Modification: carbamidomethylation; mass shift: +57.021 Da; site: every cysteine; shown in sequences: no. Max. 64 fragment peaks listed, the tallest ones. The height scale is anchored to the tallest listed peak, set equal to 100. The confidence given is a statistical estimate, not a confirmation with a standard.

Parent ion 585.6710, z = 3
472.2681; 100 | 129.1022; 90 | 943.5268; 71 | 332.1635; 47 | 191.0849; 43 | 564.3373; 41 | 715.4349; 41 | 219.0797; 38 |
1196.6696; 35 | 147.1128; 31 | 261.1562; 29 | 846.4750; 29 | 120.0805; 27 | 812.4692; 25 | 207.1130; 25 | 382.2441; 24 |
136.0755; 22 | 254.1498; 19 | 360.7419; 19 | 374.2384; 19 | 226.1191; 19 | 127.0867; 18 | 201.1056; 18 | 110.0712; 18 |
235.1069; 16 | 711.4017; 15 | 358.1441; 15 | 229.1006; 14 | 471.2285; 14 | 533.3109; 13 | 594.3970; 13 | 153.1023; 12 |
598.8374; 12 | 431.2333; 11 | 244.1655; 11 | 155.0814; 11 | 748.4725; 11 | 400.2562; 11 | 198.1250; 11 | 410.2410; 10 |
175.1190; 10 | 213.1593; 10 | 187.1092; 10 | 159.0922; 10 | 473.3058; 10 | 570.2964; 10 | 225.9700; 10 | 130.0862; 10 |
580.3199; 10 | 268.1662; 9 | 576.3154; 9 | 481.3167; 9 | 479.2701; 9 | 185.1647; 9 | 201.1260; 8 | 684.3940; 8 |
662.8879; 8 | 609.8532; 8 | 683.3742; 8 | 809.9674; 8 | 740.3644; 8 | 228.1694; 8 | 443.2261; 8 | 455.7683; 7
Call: M(+15.99)AIVKPGVPMEIVLNK, probability 99%
Mods: oxidation on M1; Elemental formula: C79H139N19O21S2; Calculated mass: 1753.9834 Da; Precursor error: +4.4 ppm; Share of listed intensity explained: 68%; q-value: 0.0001; Measured neutral mass: 1753.991 Da; Stretches of unproven order: M1-A2, P6-V8, E11-I12
Identified fragments:
| m/z | ion |
|---|---|
| 129.1022 | y1-H2O |
| 130.0862 | y1-NH3 |
| 147.1128 | y1 |
| 155.0814 | b2-CH4SO |
| 185.1647 | internal IV-CO |
| 191.0849 | a2 |
| 201.1056 | internal PM-CO |
| 213.1593 | internal IV |
| 219.0797 | b2 |
| 228.1694 | internal VK |
| 229.1006 | internal PM |
| 254.1498 | internal PGV |
| 261.1562 | y2 |
| 268.1662 | b3-CH4SO |
| 332.1635 | b3 |
| 358.1441 | internal PME |
| 374.2384 | y3 |
| 382.2441 | internal VKPG |
| 431.2333 | b4 |
| 471.2285 | internal PMEI |
| 472.2681 | y8 2+ |
| 473.3058 | y4 |
| 564.3373 | p-CH4SO 3+ |
| 570.2964 | internal PMEIV |
| 598.8374 | y11 2+ |
| 662.8879 | y12 2+ |
| 715.4349 | y6 |
| 748.4725 | b8-CH4SO |
| 812.4692 | b8 |
| 846.4750 | y7 |
| 943.5268 | y8 |
| 1196.6696 | y11 |

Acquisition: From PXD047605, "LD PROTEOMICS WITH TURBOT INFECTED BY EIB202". The sample is from Scophthalmus maximus. Conditions of this sample: material: liver lipid droplets; time: 48 hours post-injection; treatment: PBS injection (control). Proteolysis was carried out with trypsin. Spectra from Q Exactive HF, fragmentation method HCD.